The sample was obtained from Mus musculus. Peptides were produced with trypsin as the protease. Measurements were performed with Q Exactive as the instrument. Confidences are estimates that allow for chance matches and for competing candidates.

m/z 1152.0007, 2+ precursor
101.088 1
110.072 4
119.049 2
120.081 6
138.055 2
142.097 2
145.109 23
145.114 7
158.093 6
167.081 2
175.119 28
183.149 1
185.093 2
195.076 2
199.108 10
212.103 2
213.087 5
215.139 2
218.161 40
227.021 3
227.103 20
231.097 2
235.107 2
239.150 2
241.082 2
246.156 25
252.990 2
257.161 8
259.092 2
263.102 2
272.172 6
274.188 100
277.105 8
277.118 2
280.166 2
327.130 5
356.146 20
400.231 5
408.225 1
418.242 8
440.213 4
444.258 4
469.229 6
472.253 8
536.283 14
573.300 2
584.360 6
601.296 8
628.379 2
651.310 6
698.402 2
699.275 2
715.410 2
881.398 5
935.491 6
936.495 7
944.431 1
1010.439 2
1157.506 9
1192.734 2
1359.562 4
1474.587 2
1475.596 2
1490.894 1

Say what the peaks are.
{"120.081": "imm. F", "145.109": "intact tag", "158.093": "y1-NH3", "175.119": "y1", "199.108": "int(PE-CO)", "213.087": "int(ET-H2O)", "218.161": "a1", "227.103": "int(PE)", "231.097": "int(ET)", "235.107": "int(DF-CO)", "241.082": "int(EE-H2O)", "246.156": "b1", "257.161": "y2-NH3", "259.092": "int(EE)", "263.102": "int(DF)", "274.188": "y2", "277.118": "int(FE)", "356.146": "int(PEE)", "444.258": "a3", "469.229": "int(PEEL)", "472.253": "b3", "536.283": "y4", "573.300": "a4", "601.296": "b4", "651.310": "y5", "881.398": "y7", "944.431": "b7", "1010.439": "y8", "1157.506": "y9", "1359.562": "y11", "1474.587": "y12", "1475.596": "y12 isotope"}

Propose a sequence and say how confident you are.
[iTRAQ4plex]-TPEELDDSDFETEDFDVR
Chance of being right: 99%
Lower-ranked matches: -

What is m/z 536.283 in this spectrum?
m/z 536.283 corresponds to y4, i.e. the last 4 residues (FDVR), charge 1+.

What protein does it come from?
Catenin alpha-1 (Ctnna1, P26231), residues 634 to 651.